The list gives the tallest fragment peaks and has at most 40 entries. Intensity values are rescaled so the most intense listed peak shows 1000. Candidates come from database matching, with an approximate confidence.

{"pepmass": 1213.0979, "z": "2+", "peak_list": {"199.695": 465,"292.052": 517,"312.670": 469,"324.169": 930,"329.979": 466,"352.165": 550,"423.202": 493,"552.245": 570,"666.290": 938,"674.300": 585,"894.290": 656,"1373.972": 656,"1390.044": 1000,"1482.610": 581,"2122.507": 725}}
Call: (+57.02)-FFAENLGILDNNTADDAVTTVK
Estimated confidence: 0.40
Measured neutral mass: 2424.181 Da
Ion assignments:
324.169,a(2)
352.165,b(2)
423.202,b(3)
552.245,b(4)
666.290,b(5)

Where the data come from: The material is from Flavobacterium johnsoniae. Sample details: strain: CJ1827 (streptomycin-resistant derivative of ATCC 17061); material: cell lysate; medium: Casitone Yeast Extract (CYE); extract: anti-GFP co-immunoprecipitation after DSSO cross-linking. Proteins were subjected to digestion with trypsin. The mass spectrometer used for acquisition was Q Exactive Plus. The software merged each recognised isotope cluster into one peak at charge 1.